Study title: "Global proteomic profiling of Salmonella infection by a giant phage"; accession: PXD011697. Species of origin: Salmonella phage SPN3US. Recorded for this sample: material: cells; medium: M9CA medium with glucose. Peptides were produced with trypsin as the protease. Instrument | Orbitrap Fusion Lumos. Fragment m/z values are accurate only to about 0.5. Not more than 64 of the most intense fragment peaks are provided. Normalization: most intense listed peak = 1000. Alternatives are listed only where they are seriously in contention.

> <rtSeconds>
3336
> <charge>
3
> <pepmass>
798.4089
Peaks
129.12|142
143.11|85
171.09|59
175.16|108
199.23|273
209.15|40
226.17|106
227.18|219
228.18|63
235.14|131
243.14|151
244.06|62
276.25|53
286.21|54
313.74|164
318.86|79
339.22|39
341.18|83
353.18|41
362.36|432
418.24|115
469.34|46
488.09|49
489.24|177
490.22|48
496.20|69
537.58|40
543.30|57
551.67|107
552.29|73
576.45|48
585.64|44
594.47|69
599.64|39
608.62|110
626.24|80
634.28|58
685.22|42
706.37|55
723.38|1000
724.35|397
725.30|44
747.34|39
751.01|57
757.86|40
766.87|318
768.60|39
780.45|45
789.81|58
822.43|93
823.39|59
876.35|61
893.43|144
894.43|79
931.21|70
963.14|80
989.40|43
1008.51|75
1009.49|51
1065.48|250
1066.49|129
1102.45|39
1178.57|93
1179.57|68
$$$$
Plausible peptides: {"ILNKPM(+15.99)NM(+15.99)QLLGDAVPHAGGER": "99%"}
Modifications: oxidation on M6 and oxidation on M8; Precursor error: +2.4 ppm; Cleavages seen: 14 of 21; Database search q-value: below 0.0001; Precursor neutral mass: 2392.205 Da
Peak assignments:
y1: 175.16
y4: 418.24
y5: 489.24
y6: 626.24
y6^2: 313.74
y7: 723.38
y7^2: 362.36
y8: 822.43
y9: 893.43
y10: 1008.51
y11: 1065.48
y12: 1178.57
y18^2: 963.14
b2: 227.18
b3: 341.18
b4: 469.34
b4^2: 235.14
b9: 1102.45
b9^2: 551.67
b10^2: 608.62
b13^2: 751.01
y2-18: 286.21
y7-17: 706.37
b2-18: 209.15
b4-18^2: 226.17
a2: 199.23
y5 13C: 490.22
y7 13C: 724.35
y8 13C: 823.39
y9 13C: 894.43
y10 13C: 1009.49
y11 13C: 1066.49
y12 13C: 1179.57